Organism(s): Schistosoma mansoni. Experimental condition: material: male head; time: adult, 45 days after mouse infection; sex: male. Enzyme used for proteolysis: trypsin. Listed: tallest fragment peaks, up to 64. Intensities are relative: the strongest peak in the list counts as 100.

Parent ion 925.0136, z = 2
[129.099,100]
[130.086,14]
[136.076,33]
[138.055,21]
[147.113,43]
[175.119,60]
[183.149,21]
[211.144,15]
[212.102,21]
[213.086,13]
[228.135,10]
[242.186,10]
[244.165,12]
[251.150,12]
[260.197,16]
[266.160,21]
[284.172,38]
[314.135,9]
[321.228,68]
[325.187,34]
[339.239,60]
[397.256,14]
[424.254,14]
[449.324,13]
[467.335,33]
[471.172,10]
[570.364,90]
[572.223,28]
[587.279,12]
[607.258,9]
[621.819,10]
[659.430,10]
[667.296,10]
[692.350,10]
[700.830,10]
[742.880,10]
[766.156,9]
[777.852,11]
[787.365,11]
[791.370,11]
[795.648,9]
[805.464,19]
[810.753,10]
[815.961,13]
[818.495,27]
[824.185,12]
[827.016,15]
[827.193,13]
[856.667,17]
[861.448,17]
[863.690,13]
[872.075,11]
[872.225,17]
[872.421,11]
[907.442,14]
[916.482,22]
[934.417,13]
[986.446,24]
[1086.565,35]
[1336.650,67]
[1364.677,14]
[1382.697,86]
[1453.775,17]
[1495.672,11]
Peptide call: KPLKPSGSASEIAADIHK, fairly high
Theoretical neutral mass: 1848.0105 Da
Precursor mass error: +1.2 ppm
Matched intensity: 28%
Backbone bonds with an ion: 5 of 17
Observed mass: 1848.013 Da
Stretches of unproven order: K1-L3, P5-D15
Fragment ions: 130.09 is y1-NH3, 147.11 is y1, 266.16 is y2-H2O, 284.17 is y2, 321.23 is b3-H2O, 339.24 is b3, 397.26 is y3, 449.32 is b4-H2O, 467.34 is b4, 1364.68 is y14-H2O, 1382.70 is y14